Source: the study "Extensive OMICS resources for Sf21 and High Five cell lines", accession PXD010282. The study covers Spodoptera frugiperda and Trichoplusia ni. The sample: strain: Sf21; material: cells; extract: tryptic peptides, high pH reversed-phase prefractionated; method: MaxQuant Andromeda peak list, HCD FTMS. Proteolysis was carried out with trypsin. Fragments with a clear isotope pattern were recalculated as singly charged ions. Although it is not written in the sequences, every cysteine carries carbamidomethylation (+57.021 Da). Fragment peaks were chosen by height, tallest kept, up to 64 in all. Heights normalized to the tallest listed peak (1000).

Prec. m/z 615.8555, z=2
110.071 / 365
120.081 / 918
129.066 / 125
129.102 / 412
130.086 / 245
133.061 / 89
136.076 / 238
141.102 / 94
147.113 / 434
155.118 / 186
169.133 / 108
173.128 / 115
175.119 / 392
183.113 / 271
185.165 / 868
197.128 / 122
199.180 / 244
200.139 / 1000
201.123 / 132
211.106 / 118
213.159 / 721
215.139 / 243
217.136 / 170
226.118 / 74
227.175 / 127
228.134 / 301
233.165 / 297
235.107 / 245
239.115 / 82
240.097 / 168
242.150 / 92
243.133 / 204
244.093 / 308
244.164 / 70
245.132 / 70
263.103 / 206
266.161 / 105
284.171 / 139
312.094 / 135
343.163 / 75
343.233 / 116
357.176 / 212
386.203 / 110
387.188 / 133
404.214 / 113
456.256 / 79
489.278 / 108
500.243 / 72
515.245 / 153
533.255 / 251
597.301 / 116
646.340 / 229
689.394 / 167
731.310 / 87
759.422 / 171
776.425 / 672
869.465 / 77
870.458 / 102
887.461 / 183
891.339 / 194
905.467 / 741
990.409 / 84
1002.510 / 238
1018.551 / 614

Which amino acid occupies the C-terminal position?
Arginine (R).

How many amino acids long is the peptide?
Residues: 11.

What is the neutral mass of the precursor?
1229.696 Da, i.e. (m/z − 1.00728) × 2.

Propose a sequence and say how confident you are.
VLIESSINSIR, confident

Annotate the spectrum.
175.119  y1 +R
489.278  y4 +NSI
689.394  y6 +SI
776.425  y7 +S
905.467  y8 +E
1018.551  y9 +I
213.159  b2 +VL
887.461  y8-H2O
185.165  a2